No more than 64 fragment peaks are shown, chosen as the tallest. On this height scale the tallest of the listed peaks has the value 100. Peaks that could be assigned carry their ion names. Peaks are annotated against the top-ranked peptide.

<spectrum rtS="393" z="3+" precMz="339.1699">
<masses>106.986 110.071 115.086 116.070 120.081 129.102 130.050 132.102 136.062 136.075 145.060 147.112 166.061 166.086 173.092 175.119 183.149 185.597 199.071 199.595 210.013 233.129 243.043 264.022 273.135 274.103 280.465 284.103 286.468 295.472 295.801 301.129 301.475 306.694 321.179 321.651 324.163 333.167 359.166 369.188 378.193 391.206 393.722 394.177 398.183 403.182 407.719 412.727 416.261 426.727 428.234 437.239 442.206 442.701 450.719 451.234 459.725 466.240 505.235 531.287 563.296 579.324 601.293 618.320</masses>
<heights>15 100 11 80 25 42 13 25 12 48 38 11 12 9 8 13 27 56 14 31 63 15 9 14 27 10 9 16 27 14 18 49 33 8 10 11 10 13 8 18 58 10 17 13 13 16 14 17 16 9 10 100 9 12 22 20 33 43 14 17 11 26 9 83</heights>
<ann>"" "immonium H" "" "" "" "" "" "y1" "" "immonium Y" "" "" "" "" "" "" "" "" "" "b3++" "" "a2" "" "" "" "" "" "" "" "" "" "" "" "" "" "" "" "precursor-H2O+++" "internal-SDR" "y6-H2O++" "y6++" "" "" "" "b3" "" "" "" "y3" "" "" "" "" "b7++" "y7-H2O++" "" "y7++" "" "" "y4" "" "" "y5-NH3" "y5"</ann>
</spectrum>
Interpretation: PYHSDRQL
Confidence in the match: 0.99
Modified residues: none
Formula: C44H66N14O14
Calculated mass: 1014.4883 Da
Share of listed intensity explained: 33%
Species: Homo sapiens
Precursor neutral mass: 1014.488 Da

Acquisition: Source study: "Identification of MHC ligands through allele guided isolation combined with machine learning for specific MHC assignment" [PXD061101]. The sample was sourced from Homo sapiens. The sample: strain: LP-1; material: cell line MHC class I immunopeptides; extract: sequential acetonitrile elution (mix). These are peptides measured without any protease digest. Mass spectrometer Q Exactive, fragmentation HCD.